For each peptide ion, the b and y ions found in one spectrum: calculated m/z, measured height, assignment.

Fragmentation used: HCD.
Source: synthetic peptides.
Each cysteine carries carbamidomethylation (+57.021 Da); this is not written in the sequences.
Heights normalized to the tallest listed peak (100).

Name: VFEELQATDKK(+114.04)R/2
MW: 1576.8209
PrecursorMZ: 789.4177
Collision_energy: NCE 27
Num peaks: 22
175.119 24 y1
247.144 39 b2
376.187 26 b3
417.257 11 y2
480.765 9 y7(2+)
505.229 42 b4
537.307 21 y8(2+)
545.352 47 y3
601.828 28 y9(2+)
618.313 25 b5
660.379 20 y4
666.349 60 y10(2+)
739.884 59 y11(2+)
746.372 14 b6
761.426 60 y5
817.409 9 b7
832.464 100 y6
960.522 94 y7
1033.484 7 b9
1073.606 48 y8
1202.649 26 y9
1331.691 28 y10

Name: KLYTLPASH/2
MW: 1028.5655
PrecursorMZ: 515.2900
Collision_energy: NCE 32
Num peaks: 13
156.077 48 y1
242.186 10 b2
243.109 27 y2
314.146 5 y3
405.250 6 b3
411.199 100 y4
524.283 15 y5
619.381 10 b5
625.330 16 y6
787.471 3 b7
788.394 41 y7
874.503 5 b8
901.478 14 y8

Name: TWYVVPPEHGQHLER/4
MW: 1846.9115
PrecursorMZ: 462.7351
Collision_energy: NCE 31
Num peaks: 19
175.119 3 y1
288.134 19 b2
304.162 1 y2
368.184 2 y9(3+)
370.196 1 y6(2+)
400.535 29 y10(3+)
417.246 2 y3
438.725 12 y7(2+)
451.198 7 b3
503.247 3 y8(2+)
550.266 3 b4
551.773 33 y9(2+)
554.305 2 y4
600.299 100 y10(2+)
649.834 12 y11(2+)
739.385 7 y6
876.443 4 y7
1005.486 2 y8
1102.539 7 y9

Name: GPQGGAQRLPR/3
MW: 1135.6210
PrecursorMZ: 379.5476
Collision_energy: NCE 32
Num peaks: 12
155.081 17 b2
175.119 11 y1
271.182 2 y4(2+)
272.172 16 y2
283.140 2 b3
335.211 2 y5(2+)
370.730 2 y6(2+)
385.256 10 y3
399.241 10 y7(2+)
427.751 100 y8(2+)
491.781 92 y9(2+)
540.307 1 y10(2+)

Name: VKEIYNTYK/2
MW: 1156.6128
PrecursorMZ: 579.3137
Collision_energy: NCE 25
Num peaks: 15
147.113 7 y1
228.171 47 b2
310.176 4 y2
357.213 18 b3
411.224 4 y3
470.297 6 b4
525.267 8 y4
529.779 78 y8(2+)
633.361 2 b5
688.330 21 y5
801.414 24 y6
848.451 2 b7
930.457 100 y7
1011.515 3 b8
1058.552 3 y8

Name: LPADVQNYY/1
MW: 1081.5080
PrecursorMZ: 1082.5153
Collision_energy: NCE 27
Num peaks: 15
182.081 2 y1
211.144 16 b2
282.181 11 b3
345.145 12 y2
397.208 86 b4
459.187 8 y3
496.277 95 b5
587.246 29 y4
624.335 100 b6
686.314 5 y5
738.378 74 b7
801.341 1 y6
872.378 1 y7
901.441 61 b8
969.431 29 y8

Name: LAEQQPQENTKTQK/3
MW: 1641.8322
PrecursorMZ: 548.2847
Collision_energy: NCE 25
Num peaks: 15
147.113 3 y1
185.128 39 b2
314.171 8 b3
376.219 3 y3
424.727 1 y7(2+)
442.230 5 b4
537.283 77 y9(2+)
570.288 11 b5
601.312 16 y10(2+)
665.341 25 y11(2+)
719.405 3 y6
729.863 100 y12(2+)
765.381 71 y13(2+)
848.447 3 y7
1073.559 9 y9

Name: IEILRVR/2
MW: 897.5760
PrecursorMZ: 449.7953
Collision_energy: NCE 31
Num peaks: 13
175.119 69 y1
243.134 70 b2
272.190 8 y4(2+)
274.187 15 y2
328.732 100 y5(2+)
356.218 11 b3
393.253 36 y6(2+)
430.288 6 y3
543.373 22 y4
625.403 25 b5
656.457 29 y5
724.472 11 b6
785.499 22 y6

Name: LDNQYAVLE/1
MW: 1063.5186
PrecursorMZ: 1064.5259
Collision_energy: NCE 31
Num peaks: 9
229.118 16 b2
261.145 24 y2
343.161 54 b3
471.220 100 b4
594.313 11 y5
634.283 57 b5
705.320 73 b6
804.389 43 b7
917.473 10 b8

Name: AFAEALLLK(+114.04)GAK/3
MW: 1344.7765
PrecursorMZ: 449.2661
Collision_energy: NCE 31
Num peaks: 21
147.113 19 y1
218.150 6 y2
219.113 50 b2
275.171 53 y3
290.150 9 b3
315.700 5 y5(2+)
372.242 5 y6(2+)
419.193 16 b4
428.784 4 y7(2+)
464.303 4 y8(2+)
490.230 14 b5
517.309 88 y4
564.343 3 y10(2+)
603.314 14 b6
630.393 100 y5
716.398 3 b7
743.477 82 y6
856.561 31 y7
927.599 38 y8
1056.641 5 y9
1127.678 2 y10

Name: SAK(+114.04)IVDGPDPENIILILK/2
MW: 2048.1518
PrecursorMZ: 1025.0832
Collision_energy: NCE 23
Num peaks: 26
147.113 4 y1
260.197 14 y2
373.281 11 y3
401.214 33 b3
486.365 12 y4
514.298 50 b4
599.449 6 y5
613.367 51 b5
725.862 3 b13(2+)
728.394 87 b6
782.404 4 b14(2+)
785.415 25 b7
838.946 18 b15(2+)
895.488 23 b16(2+)
946.049 31 y16(2+)
952.030 15 b17(2+)
997.495 37 b9
1052.671 44 y9
1264.751 34 y11
1321.773 100 y12
1436.800 59 y13
1535.868 43 y14
1563.801 8 b14
1648.952 15 y15
1676.885 5 b15
1789.969 9 b16

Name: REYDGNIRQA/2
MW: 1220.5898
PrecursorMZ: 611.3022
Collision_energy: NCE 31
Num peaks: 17
218.114 6 y2
286.151 7 b2
374.215 3 y3
424.698 1 b7(2+)
449.214 4 b3
487.299 3 y4
502.749 50 b8(2+)
564.241 88 b4
566.778 16 b9(2+)
601.342 2 y5
621.263 6 b5
658.363 100 y6
735.306 26 b6
773.390 7 y7
848.390 15 b7
936.453 14 y8
1065.496 13 y9

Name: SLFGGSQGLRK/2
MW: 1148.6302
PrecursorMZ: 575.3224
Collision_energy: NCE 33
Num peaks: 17
147.113 3 y1
201.123 36 b2
303.214 4 y2
344.709 2 y6(2+)
348.192 4 b3
373.219 8 y7(2+)
401.730 22 y8(2+)
405.213 1 b4
416.298 2 y3
473.319 14 y4
475.264 76 y9(2+)
531.806 7 y10(2+)
601.378 11 y5
688.410 10 y6
745.432 28 y7
802.453 100 y8
949.521 87 y9

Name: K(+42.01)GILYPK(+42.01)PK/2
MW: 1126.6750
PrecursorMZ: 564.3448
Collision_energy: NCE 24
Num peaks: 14
147.113 1 y1
228.134 37 b2
244.166 24 y2
341.218 94 b3
414.271 4 y3
454.302 30 b4
511.324 86 y4
617.366 26 b5
674.387 78 y5
714.419 1 b6
787.471 100 y6
884.524 15 b7
900.555 34 y7
957.577 29 y8